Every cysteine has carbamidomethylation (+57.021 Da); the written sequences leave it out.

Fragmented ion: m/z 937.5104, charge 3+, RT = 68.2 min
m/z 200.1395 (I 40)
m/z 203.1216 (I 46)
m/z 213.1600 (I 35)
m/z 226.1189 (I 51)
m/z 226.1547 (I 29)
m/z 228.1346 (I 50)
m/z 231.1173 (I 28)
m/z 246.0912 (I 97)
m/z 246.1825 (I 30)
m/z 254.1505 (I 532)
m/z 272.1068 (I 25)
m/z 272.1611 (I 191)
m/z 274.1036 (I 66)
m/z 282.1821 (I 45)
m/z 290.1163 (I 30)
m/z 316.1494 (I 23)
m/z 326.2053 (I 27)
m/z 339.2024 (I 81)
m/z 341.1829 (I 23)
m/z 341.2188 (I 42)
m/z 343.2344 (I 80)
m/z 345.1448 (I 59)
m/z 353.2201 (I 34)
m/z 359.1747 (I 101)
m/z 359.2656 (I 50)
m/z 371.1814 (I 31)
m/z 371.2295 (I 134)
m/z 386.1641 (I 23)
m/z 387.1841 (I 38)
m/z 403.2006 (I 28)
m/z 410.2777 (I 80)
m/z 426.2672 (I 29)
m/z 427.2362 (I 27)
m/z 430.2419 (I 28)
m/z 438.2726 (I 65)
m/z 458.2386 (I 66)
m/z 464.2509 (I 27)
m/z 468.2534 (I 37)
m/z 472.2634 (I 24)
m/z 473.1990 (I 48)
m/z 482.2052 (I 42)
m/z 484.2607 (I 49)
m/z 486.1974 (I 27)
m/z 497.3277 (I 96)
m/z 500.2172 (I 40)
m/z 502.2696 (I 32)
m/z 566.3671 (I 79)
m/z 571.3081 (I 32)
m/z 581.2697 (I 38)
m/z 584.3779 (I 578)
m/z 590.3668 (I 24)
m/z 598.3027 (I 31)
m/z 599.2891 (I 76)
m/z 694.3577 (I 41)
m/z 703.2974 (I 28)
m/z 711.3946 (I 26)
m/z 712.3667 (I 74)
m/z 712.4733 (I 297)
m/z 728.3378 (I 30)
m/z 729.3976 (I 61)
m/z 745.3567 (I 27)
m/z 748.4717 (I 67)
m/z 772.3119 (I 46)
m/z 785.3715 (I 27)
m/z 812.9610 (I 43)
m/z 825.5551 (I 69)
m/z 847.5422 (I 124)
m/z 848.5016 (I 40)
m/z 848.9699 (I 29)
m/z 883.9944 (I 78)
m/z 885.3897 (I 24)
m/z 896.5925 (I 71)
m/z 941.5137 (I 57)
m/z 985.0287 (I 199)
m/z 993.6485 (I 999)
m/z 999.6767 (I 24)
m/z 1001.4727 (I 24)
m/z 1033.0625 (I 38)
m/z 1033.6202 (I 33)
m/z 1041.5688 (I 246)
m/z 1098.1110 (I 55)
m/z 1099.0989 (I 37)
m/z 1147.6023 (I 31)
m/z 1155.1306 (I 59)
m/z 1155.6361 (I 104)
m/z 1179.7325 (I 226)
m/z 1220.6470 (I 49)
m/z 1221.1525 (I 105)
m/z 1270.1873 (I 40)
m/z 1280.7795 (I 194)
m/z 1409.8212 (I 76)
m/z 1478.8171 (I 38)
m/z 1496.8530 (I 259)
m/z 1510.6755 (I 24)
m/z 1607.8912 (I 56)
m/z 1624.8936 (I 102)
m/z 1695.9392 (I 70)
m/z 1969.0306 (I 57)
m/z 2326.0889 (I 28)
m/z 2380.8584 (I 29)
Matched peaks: 200.1395 is int. NL-CO, 203.1216 is int. VM-CO, 213.1600 is int. IV, 226.1189 is int. PQ, 226.1547 is int. KP, 228.1346 is int. NL, 231.1173 is int. VM, 246.0912 is int. MN, 246.1825 is y(2), 254.1505 is b(3)-H2O, 272.1611 is b(3), 274.1036 is int. SDA, 282.1821 is int. PAI, 316.1494 is int. LSD, 339.2024 is int. PQL, 341.2188 is int. NLL, 343.2344 is a(4), 353.2201 is b(4)-H2O, 359.1747 is int. MNL, 359.2656 is y(3), 371.2295 is b(4), 410.2777 is int. PAIK, 438.2726 is int. PQLV, 472.2634 is int. MNLL, 484.2607 is b(5)-H2O, 497.3277 is y(9)++, 502.2696 is b(5), 584.3779 is y(5), 590.3668 is y(10)++, 598.3027 is b(6)-H2O, 599.2891 is b(6)-NH3, 711.3946 is b(7)-H2O, 712.3667 is b(7)-NH3, 712.4733 is y(6), 729.3976 is b(7), 812.9610 is y(14)++, 825.5551 is y(7), 883.9944 is y(16)++, 896.5925 is y(8), 941.5137 is y(17)++, 985.0287 is y(18)++, 993.6485 is y(9), 1033.0625 is y(19)-NH3++, 1041.5688 is y(19)++, 1098.1110 is y(20)++, 1155.1306 is y(21)++, 1155.6361 is y(21)++ isotope, 1179.7325 is y(10), 1220.6470 is y(22)++, 1221.1525 is y(22)++ isotope, 1270.1873 is y(23)++, 1280.7795 is y(11), 1409.8212 is y(12), 1496.8530 is y(13), 1607.8912 is y(14)-NH3, 1624.8936 is y(14), 1695.9392 is y(15), 1969.0306 is y(18)
Peptide call: GTIVMNLLSDAAQSETWPAIKPQLVK (confidence 0.99)
Modified residues: none
Precursor mass error: +1.6 ppm
Intensity explained: 81%
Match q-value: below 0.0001
From protein: Ketol-acid reductoisomerase, mitochondrial (FUG_LOCUS35183, A0A4E9E472)
Taxon: Gibberella zeae
Order taken from the database: G1-I3, P22-Q23, V25-K26

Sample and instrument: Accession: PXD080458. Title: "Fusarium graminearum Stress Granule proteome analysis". The sample was taken from Fusarium graminearum. Recorded for this sample: extract: stress granule-enriched fraction. The proteins had been digested by trypsin. MS used: Q Exactive.